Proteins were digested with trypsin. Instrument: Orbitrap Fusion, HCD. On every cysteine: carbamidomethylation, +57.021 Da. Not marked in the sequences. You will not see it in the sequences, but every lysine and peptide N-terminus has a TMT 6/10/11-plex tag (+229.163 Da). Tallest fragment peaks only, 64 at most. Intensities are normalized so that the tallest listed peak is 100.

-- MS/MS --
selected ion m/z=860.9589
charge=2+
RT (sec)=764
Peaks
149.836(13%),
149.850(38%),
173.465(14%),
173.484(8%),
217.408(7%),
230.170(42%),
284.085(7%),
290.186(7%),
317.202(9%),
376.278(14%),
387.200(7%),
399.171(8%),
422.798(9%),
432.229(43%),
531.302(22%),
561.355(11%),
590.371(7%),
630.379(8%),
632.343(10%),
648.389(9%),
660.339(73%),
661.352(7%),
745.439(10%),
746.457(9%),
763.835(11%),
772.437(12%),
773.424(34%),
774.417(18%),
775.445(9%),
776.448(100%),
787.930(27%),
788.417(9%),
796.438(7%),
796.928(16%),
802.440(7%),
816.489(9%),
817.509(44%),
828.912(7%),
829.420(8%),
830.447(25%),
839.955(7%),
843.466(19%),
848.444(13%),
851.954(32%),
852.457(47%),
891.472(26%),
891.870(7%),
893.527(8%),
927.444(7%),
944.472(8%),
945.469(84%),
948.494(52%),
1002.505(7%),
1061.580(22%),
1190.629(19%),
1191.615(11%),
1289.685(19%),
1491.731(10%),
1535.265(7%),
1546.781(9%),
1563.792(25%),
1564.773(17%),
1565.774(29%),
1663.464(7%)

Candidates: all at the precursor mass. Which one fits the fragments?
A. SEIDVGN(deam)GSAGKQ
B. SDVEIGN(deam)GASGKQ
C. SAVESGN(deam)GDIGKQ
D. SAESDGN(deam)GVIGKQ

Option B: SDVEIGN(deam)GASGKQ. Counting the matched b and y ions gives 10 for A, 17 for B, 3 for C and 3 for D.

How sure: 99%
Peak assignments:
y3 561.355
y4 648.389
y6 776.448
y7 891.472
y8 948.494
y9 1061.580
y10 1190.629
y11 1289.685
b1 317.202
b2 432.229
b3 531.302
b4 660.339
b5 773.424
b6 830.447
b7 945.469
b8 1002.505
b12(2+) 787.930
y4-H2O 630.379
a4 632.343
precursor-H2O(2+) 851.954
precursor-NH3(2+) 852.457
whole tag 230.170